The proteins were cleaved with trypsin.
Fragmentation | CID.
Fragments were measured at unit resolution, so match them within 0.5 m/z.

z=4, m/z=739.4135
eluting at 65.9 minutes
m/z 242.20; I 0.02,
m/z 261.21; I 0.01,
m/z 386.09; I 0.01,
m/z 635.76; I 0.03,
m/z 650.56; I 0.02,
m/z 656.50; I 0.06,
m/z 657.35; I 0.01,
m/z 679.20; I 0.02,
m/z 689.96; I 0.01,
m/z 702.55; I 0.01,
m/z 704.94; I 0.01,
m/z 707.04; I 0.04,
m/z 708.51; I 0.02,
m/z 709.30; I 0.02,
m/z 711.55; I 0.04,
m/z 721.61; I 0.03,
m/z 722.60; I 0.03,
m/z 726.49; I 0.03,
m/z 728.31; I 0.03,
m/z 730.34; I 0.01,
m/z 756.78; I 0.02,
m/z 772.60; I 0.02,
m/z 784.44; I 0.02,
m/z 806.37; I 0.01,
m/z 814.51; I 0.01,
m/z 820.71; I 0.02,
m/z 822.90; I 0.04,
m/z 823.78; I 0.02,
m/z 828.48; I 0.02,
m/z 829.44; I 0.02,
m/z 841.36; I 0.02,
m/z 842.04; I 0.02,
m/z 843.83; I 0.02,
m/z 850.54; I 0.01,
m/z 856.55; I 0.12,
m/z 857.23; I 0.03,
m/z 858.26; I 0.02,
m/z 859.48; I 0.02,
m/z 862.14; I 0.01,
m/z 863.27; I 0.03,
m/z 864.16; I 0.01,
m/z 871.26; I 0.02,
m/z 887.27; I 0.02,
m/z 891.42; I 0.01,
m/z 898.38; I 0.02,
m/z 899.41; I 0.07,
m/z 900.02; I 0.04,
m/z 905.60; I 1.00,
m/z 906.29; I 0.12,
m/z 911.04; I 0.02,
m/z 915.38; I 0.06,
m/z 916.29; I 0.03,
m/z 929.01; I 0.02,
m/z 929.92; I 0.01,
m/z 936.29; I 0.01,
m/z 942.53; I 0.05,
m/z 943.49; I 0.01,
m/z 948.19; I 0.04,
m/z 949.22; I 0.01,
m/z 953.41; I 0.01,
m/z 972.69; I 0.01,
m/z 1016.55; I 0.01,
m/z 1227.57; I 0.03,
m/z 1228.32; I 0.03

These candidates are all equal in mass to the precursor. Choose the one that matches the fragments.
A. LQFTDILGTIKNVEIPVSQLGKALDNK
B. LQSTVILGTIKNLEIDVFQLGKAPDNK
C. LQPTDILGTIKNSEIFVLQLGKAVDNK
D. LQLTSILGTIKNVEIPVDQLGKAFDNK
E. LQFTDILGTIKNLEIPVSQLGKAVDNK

Option A. The number of matched b and y ions is 18 for A, 9 for B, 7 for C, 8 for D and 16 for E.

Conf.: 98%
Peak assignments: b(2)+ at 242.20; b(13)++ at 722.60; y(7)-NH3+ at 728.31; y(24)+++ at 856.55; y(16)++ at 863.27; y(25)+++ at 905.60